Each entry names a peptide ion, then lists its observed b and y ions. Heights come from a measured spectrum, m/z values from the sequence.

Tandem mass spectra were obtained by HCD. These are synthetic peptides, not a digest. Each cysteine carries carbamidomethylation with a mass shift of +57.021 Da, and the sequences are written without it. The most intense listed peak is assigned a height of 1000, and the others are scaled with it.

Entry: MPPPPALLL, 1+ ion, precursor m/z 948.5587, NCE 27
326.153	127 b3+
526.360	48 y5+
623.413	230 y6+
704.380	87 b7+
720.465	1000 y7+
817.518	342 y8+

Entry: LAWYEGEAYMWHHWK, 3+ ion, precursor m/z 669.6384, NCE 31
147.113	797 y1+
185.128	651 b2+
333.192	356 y2+
470.251	488 y3+
672.801	173 y10++
737.322	652 y11++
793.389	184 y5+
818.854	1000 y12++
911.893	566 y13++
924.430	213 y6+
1087.493	215 y7+

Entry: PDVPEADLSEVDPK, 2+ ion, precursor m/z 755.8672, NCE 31
147.113	70 y1+
213.087	1000 b2+
244.166	494 y2+
312.155	397 b3+
359.193	17 y3+
458.261	25 y4+
538.251	24 b5+
587.304	22 y5+
600.293	211 y11++
609.288	24 b6+
649.827	64 y12++
674.336	64 y6+
787.420	64 y7+
902.447	63 y8+
973.484	81 y9+
1102.526	54 y10+
1199.579	607 y11+
1267.569	58 b12+
1298.647	25 y12+
1413.674	34 y13+

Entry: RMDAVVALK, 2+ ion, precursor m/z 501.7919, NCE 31
147.113	440 y1+
260.197	229 y2+
287.144	9 b5++
288.149	7 b2+
331.234	128 y3+
336.679	114 b6++
372.197	75 b7++
403.176	98 b3+
430.302	39 y4+
474.213	53 b4+
573.281	333 b5+
600.408	40 y6+
672.350	494 b6+
743.387	1000 b7+
846.475	9 y8+
856.471	450 b8+

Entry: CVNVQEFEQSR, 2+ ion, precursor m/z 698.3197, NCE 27
175.119	42 y1+
260.106	427 b2+
262.151	83 y2+
374.149	588 b3+
390.210	103 y3+
462.215	17 y7++
473.218	208 b4+
519.252	139 y4+
568.770	5 y9++
601.276	36 b5+
618.304	7 y10++
666.321	284 y5+
730.319	27 b6+
795.363	440 y6+
877.387	8 b7+
923.422	924 y7+
1006.430	5 b8+
1022.490	357 y8+
1136.533	1000 y9+
1235.601	26 y10+

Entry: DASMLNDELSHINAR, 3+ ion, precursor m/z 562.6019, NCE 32
175.119	95 y1+
187.071	509 b2+
246.156	59 y2+
274.103	344 b3+
305.675	80 y5++
349.191	81 y6++
360.199	247 y3+
405.144	16 b4+
405.733	67 y7++
470.254	122 y8++
473.283	273 y4+
527.767	232 y9++
584.789	747 y10++
610.342	312 y5+
641.331	1000 y11++
697.374	663 y6+
706.851	272 y12++
750.367	395 y13++
810.458	323 y7+
939.501	167 y8+
1054.528	219 y9+
1168.571	214 y10+
1281.655	55 y11+

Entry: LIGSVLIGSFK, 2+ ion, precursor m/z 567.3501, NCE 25
147.113	5 y1+
227.175	291 b2+
284.197	31 b3+
294.181	8 y2+
371.229	20 b4+
381.213	16 y3+
382.239	1 y7++
425.755	1 y8++
438.235	64 y4+
454.266	2 y9++
470.297	28 b5+
510.808	33 y10++
551.319	51 y5+
583.381	18 b6+
664.403	103 y6+
696.465	6 b7+
753.487	3 b8+
763.471	57 y7+
850.503	50 y8+
907.525	1000 y9+
1020.609	51 y10+

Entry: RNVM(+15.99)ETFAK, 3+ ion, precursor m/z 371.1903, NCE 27
147.113	330 y1+
183.113	170 y3++
218.150	176 y2+
259.131	20 b4++
271.151	450 b2+
298.158	35 y5++
365.218	230 y3+
370.220	1000 b3+
466.266	191 y4+
517.255	146 b4+
595.309	283 y5+
646.298	46 b5+
742.344	40 y6+